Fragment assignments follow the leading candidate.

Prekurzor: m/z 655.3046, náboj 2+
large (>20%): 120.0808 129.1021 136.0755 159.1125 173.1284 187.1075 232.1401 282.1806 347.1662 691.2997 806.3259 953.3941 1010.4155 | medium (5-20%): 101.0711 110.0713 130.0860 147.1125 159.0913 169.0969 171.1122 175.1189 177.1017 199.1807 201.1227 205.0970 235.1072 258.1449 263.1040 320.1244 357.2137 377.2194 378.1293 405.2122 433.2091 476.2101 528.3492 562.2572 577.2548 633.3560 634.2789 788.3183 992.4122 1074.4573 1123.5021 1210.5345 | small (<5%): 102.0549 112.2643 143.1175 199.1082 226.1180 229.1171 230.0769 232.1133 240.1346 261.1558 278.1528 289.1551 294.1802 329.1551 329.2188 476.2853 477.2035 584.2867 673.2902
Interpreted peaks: 175.1189 is y1; 232.1401 is y2; 347.1662 is y3; 476.2101 is y4; 577.2548 is y5; 634.2789 is y6; 691.2997 is y7; 806.3259 is y8; 953.3941 is y9; 477.2035 is y9^2; 1010.4155 is y10; 1123.5021 is y11; 562.2572 is y11^2; 1210.5345 is y12; 187.1075 is b2; 357.2137 is b4; 329.1551 is y3-H2O; 673.2902 is y7-H2O; 788.3183 is y8-H2O; 992.4122 is y10-H2O; 169.0969 is b2-H2O; 282.1806 is b3-H2O; 159.1125 is a2; 329.2188 is a4; 143.1175 is int(LG-CO); 171.1122 is int(LG); 173.1284 is int(SL-CO); 177.1017 is int(GF-CO); 201.1227 is int(SL); 205.0970 is int(GF); 230.0769 is int(DGG); 235.1072 is int(FD-CO); 240.1346 is int(SLG-H2O); 258.1449 is int(SLG); 263.1040 is int(FD); 320.1244 is int(GFD); 405.2122 is int(SLGF); 433.2091 is int(LGFD); 102.0549 is imm(E); 120.0808 is imm(F)
Shortlist: {"VSLGFDGGTEN(+0.98)GR": 0.99}
Elemental formula: C54H84N16O22
Calculated monoisotopic mass: 1308.5946 Da
Explained intensity: 77%
Bonds covered: 12 of 12
Neutral mass: 1308.595 Da

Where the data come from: Sample source (organism): Maribacter sp. MAR_2009_72. Experimental condition: strain: MAR_2009_72 (DSM 29384); material: cells; medium: HaHa_100V with 0.3 g/L casamino acids; treatment: galactose; dose: 2 g/L; time: harvest at OD600 0.25. Protein digestion was performed with trypsin. Fragmentation by HCD; spectra measured on Q Exactive HF.